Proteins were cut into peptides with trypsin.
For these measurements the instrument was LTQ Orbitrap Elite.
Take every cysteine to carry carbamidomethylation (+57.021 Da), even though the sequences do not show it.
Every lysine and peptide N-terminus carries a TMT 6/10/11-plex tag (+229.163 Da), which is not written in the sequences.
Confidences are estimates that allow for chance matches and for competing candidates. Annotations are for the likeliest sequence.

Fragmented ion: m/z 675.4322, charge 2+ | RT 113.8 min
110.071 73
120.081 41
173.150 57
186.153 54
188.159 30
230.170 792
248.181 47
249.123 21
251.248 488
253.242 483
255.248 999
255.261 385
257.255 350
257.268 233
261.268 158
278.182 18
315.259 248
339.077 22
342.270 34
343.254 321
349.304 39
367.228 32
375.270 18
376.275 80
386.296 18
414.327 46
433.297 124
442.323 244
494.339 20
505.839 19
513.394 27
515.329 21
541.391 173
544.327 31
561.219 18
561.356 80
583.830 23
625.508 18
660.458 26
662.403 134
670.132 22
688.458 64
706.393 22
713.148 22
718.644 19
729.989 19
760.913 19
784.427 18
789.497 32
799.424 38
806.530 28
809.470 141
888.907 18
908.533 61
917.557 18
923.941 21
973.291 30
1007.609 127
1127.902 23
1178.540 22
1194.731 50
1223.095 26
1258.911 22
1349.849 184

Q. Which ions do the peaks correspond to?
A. y1 +K 376.28 | y2 +G 433.30 | y3 +Q 561.36 | y4 +T 662.40 | y5 +F 809.47 | y6 +V 908.53 | y7 +V 1007.61 | b1 +I 343.25 | b2 +V 442.32 | b3 +V 541.39 | b4 +F 688.46 | b6 +TQ 917.56 | y3-NH3 544.33 | a1 315.26 | a2 414.33 | a3 513.39 | precursor 1349.85 | Imm-F 120.08 | tag ion 230.17

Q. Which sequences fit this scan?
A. IVVFTQGK
Assignment confidence: 90%
Lower-ranked matches: LVVFTQGK (10%)
The I/L forms fit the peaks equally well.

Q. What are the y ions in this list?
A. y1, y2, y3, y4, y5, y6 and y7.

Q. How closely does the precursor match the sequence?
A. The error is +1.1 ppm relative to the theoretical m/z of 675.4315.